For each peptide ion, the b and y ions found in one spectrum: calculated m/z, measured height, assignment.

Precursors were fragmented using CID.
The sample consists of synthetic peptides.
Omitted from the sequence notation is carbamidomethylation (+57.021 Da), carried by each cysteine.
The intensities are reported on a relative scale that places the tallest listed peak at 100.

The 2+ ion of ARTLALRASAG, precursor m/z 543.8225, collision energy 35
```text
228.15/19 = b2+
231.13/2 = y5++
234.11/2 = y3+
257.16/4 = b5++
305.15/2 = y4+
323.19/2 = y7++
329.19/9 = b3+
391.75/33 = b7++
427.27/16 = b8++
442.28/12 = b4+
461.25/17 = y5+
470.79/25 = b9++
506.31/63 = b10++
508.30/25 = y10++
513.31/38 = b5+
574.33/25 = y6+
626.40/23 = b6+
645.37/54 = y7+
758.45/41 = y8+
782.50/2 = b7+
853.54/1 = b8+
859.50/100 = y9+
940.57/3 = b9+
```

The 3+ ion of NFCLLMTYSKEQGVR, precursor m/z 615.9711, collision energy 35
```text
175.12/1 = y1+
230.14/1 = y4++
262.12/6 = b2+
274.19/1 = y2+
331.21/2 = y3+
358.71/1 = y6++
402.22/2 = y7++
422.15/5 = b3+
459.27/2 = y4+
483.75/3 = y8++
534.28/7 = y9++
535.23/2 = b4+
588.31/11 = y5+
599.80/18 = y10++
648.32/3 = b5+
656.34/19 = y11++
694.32/3 = b11++
712.88/27 = y12++
758.35/4 = b12++
779.36/2 = b6+
786.86/1 = b13++
792.90/100 = y13++
803.44/1 = y7+
836.40/1 = b14++
866.43/3 = y14++
880.41/2 = b7+
966.50/1 = y8+
1043.47/1 = b8+
1130.50/1 = b9+
1198.59/1 = y10+
1258.60/1 = b10+
```

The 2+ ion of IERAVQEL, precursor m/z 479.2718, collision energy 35
```text
132.10/1 = y1+
235.64/1 = b4++
243.13/49 = b2+
261.14/13 = y2+
285.17/1 = b5++
349.20/7 = b6++
358.21/1 = y6++
389.20/18 = y3+
413.72/100 = b7++
422.73/4 = y7++
470.27/29 = b4+
488.27/2 = y4+
559.31/4 = y5+
569.34/50 = b5+
697.40/77 = b6+
715.41/15 = y6+
826.44/29 = b7+
844.45/4 = y7+
```

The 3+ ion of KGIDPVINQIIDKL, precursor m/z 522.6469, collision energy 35
```text
186.12/1 = b2+
256.15/1 = b5++
260.20/2 = y2+
299.21/1 = b3+
301.20/1 = y5++
305.68/2 = b6++
362.22/4 = b7++
365.23/1 = y6++
375.22/5 = y3+
414.23/1 = b4+
419.25/3 = b8++
422.25/3 = y7++
483.27/11 = b9++
488.31/22 = y4+
511.29/4 = b5+
539.82/12 = b10++
576.85/1 = y10++
596.36/8 = b11++
601.39/7 = y5+
610.36/8 = b6+
634.37/1 = y11++
653.87/5 = b12++
717.92/100 = b13++
723.44/6 = b7+
729.45/2 = y6+
837.48/1 = b8+
843.49/2 = y7+
956.58/1 = y8+
965.54/4 = b9+
1078.63/1 = b10+
1152.70/1 = y10+
1191.71/1 = b11+
1306.74/1 = b12+
```

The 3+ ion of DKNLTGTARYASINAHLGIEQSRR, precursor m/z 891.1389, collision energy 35
```text
273.66/2 = y4++
315.17/1 = b6++
331.22/1 = y2+
338.18/2 = y5++
358.17/4 = b3+
401.21/2 = b8++
418.25/2 = y3+
423.23/3 = y7++
471.26/5 = b4+
479.26/1 = b9++
479.78/8 = y8++
546.31/16 = y4+
548.30/12 = y9++
572.30/4 = b5+
583.82/10 = y10++
596.31/1 = b11++
629.33/3 = b6+
639.83/1 = b12++
640.84/7 = y11++
675.35/6 = y5+
696.37/3 = b13++
697.39/5 = y12++
730.37/3 = b7+
740.90/5 = y13++
753.39/6 = b14++
776.42/22 = y14++
788.44/10 = y6+
788.91/10 = b15++
801.41/7 = b8+
845.46/36 = y7+
857.44/66 = b16++
857.95/66 = y15++
913.98/41 = b17++
936.00/5 = y16++
942.49/28 = b18++
957.51/6 = b9+
958.54/12 = y8+
971.52/2 = y17++
999.03/14 = b19++
1050.56/10 = y19++
1063.55/41 = b20++
1095.60/6 = y9+
1101.08/10 = y20++
1120.57/5 = b10+
1127.58/17 = b21++
1157.62/8 = y21++
1166.64/4 = y10+
1171.10/8 = b22++
1191.61/22 = b11+
1214.64/6 = y22++
1249.15/100 = b23++
1278.64/3 = b12+
1278.69/3 = y23++
1280.68/3 = y11+
1391.73/7 = b13+
1393.77/1 = y12+
1505.77/6 = b14+
1551.83/1 = y14+
1576.81/10 = b15+
1713.87/2 = b16+
1714.90/2 = y15+
1826.95/1 = b17+
1883.97/1 = b18+
1997.06/1 = b19+
```

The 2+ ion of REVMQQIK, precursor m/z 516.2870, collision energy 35
```text
147.11/4 = y1+
258.63/3 = b4++
258.66/3 = y4++
260.20/15 = y2+
286.15/6 = b2+
322.66/15 = b5++
324.18/25 = y5++
373.72/1 = y6++
385.22/17 = b3+
386.69/15 = b6++
388.26/8 = y3+
438.24/1 = y7++
443.23/7 = b7++
644.32/37 = b5+
647.35/4 = y5+
746.42/4 = y6+
772.38/100 = b6+
875.47/7 = y7+
885.46/75 = b7+
```

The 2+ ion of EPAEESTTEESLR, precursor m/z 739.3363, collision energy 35
```text
227.10/1 = b2+
288.20/4 = y2+
298.14/1 = b3+
375.24/23 = y3+
418.21/1 = y7++
427.18/1 = b4+
461.73/1 = y8++
504.28/36 = y4+
526.25/1 = y9++
556.22/2 = b5+
590.77/3 = y10++
626.29/10 = y11++
633.32/29 = y5+
643.26/1 = b6+
674.82/4 = y12++
734.37/5 = y6+
744.30/1 = b7+
835.42/40 = y7+
845.35/1 = b8+
922.45/100 = y8+
974.39/1 = b9+
1051.49/49 = y9+
1103.44/1 = b10+
1180.53/4 = y10+
1190.47/1 = b11+
1251.57/3 = y11+
1303.55/1 = b12+
```

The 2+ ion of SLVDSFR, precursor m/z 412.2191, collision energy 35
```text
175.12/1 = y1+
201.12/38 = b2+
300.19/13 = b3+
312.16/5 = y5++
322.19/2 = y2+
368.70/1 = y6++
502.25/1 = b5+
524.25/31 = y4+
623.31/100 = y5+
649.32/1 = b6+
736.40/1 = y6+
```

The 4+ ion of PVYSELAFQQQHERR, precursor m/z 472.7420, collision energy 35
```text
154.09/1 = y3+++
166.11/1 = y2++
175.12/3 = y1+
197.13/2 = b2+
199.78/1 = y4+++
242.46/1 = y5+++
285.15/2 = y6+++
299.16/1 = y4++
327.84/2 = y7+++
331.22/2 = y2+
360.19/4 = b3+
363.19/2 = y5++
376.86/26 = y8+++
400.54/18 = y9+++
427.22/11 = y6++
438.23/8 = y10+++
447.22/4 = b4+
460.26/6 = y3+
481.25/1 = y11+++
491.25/18 = y7++
510.26/1 = y12+++
564.79/100 = y8++
576.27/20 = b5+
597.32/2 = y4+
597.64/2 = y14+++
600.31/60 = y9++
656.85/11 = y10++
689.35/18 = b6+
721.37/2 = y11++
725.38/1 = y5+
760.39/10 = b7+
764.88/3 = y12++
779.37/1 = b13++
846.42/1 = y13++
853.44/1 = y6+
907.46/1 = b8+
```

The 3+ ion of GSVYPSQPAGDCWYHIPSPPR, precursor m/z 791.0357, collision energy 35
```text
244.13/1 = b3+
272.17/1 = y2+
277.16/1 = y5++
369.22/1 = y3+
402.23/1 = y7++
407.19/4 = b4+
456.26/2 = y4+
483.76/1 = y8++
504.25/1 = b5+
553.31/4 = y5+
591.28/1 = b6+
656.82/6 = y10++
666.39/1 = y6+
714.33/7 = y11++
719.34/4 = b7+
742.84/3 = y12++
803.45/1 = y7+
816.39/1 = b8+
826.89/23 = y14++
853.36/1 = b15++
887.43/1 = b9+
890.91/1 = y15++
909.90/2 = b16++
934.43/4 = y16++
944.45/1 = b10+
966.52/1 = y8+
982.96/100 = y17++
1050.47/1 = b19++
1059.47/1 = b11+
1064.49/14 = y18++
1157.54/1 = y20++
1219.50/1 = b12+
1312.63/1 = y10+
1405.58/1 = b13+
1427.65/1 = y11+
1484.67/1 = y12+
1568.65/1 = b14+
```

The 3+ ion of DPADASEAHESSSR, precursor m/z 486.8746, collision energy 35
```text
175.10/1 = y3++
175.12/1 = y1+
213.09/12 = b2+
218.61/1 = y4++
262.15/1 = y2+
284.12/17 = b3+
349.18/1 = y3+
351.66/5 = y6++
387.18/24 = y7++
399.15/16 = b4+
436.22/6 = y4+
447.68/6 = b9++
451.70/13 = y8++
470.19/12 = b5+
495.22/27 = y9++
512.20/3 = b10++
530.74/53 = y10++
555.72/1 = b11++
557.22/1 = b6+
565.26/7 = y5+
588.25/98 = y11++
599.24/1 = b12++
623.77/100 = y12++
642.75/1 = b13++
672.29/2 = y13++
686.26/2 = b7+
702.32/3 = y6+
757.30/1 = b8+
773.35/2 = y7+
902.40/1 = y8+
```